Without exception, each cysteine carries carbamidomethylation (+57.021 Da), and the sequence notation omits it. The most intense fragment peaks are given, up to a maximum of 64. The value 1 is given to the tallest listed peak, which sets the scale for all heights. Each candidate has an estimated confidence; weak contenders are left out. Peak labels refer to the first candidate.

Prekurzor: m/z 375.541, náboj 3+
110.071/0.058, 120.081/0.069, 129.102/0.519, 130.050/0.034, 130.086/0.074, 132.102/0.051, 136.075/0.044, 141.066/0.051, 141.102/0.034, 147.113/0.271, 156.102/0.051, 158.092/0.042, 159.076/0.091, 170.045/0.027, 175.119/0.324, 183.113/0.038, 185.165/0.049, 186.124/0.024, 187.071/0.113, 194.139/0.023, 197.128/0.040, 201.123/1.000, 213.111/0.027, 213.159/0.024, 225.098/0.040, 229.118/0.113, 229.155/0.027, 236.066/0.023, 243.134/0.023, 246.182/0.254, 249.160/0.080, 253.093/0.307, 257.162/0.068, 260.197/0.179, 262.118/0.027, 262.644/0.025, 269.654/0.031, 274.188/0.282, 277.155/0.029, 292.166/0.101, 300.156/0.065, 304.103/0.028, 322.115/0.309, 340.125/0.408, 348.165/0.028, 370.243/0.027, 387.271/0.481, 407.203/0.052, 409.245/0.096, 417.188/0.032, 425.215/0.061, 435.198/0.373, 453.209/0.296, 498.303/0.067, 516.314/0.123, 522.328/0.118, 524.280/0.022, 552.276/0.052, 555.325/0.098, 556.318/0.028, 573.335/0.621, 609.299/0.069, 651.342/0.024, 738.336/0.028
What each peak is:
- 201.123: int SL
- 573.335: y5
- 387.271: y3
- 340.125: b3
- 435.198: b4-H2O
- 175.119: y1
- 322.115: b3-H2O
- 253.093: b2
- 453.209: b4
- 274.188: y2
- 516.314: y4
- 187.071: int GE
- 555.325: y5-H2O
- 159.076: int GE-CO
- 609.299: b6
- 257.162: y2-NH3
- 498.303: y4-H2O
- 300.156: int GEL
- 425.215: a4
- 110.071: Imm-H
- 552.276: b5
- 185.165: int LV-CO
- 158.092: y1-NH3
- 225.098: a2
- 183.113: int SL-H2O
- 738.336: b7
- 370.243: y3-NH3
- 213.159: int LV
- 243.134: int EL
- 194.139: y3^2
- 524.280: a5
Peptide: DHSLVGELVR - near certain, 99%
Molecular formula: C48H81N15O16
Calculated mass: 1123.5986 Da
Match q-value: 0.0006
Neutral mass: 1123.601 Da

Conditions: The digesting enzyme was trypsin. MS instrument: Orbitrap Exploris 480 | fragmentation: HCD.